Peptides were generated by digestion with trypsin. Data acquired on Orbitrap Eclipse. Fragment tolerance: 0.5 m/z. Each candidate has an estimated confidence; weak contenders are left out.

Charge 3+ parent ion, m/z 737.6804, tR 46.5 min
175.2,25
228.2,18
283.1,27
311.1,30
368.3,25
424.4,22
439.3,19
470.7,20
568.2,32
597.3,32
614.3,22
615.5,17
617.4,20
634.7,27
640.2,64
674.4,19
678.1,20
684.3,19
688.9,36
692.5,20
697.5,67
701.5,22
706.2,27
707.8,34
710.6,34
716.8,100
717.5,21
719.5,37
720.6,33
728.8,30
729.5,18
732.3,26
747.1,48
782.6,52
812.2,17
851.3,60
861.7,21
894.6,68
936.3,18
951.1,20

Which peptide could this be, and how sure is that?
M(ox)YLSHAVDGSANAAEEAFRR, probability 99%

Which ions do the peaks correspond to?
y1 (175.2) | a2 (283.1) | b2 (311.1) | b3 (424.4) | y10^2 (568.2) | y18^3 (634.7) | y12^2 (640.2) | y13^2 (697.5) | b6-H2O (701.5) | b6 (719.5) | y14^2 (747.1) | y15^2 (782.6) | y16^2 (851.3) | y17^2 (894.6) | y18^2 (951.1)

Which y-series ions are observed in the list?
y1, y10, y12, y13, y14, y15, y16, y17 and y18.

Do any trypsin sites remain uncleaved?
Yes, 1; the enzyme did not cut after R19.

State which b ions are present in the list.
b2, b3 and b6.

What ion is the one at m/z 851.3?
m/z 851.3: y16^2, the last 16 residues (HAVDGSANAAEEAFRR), charge 2+.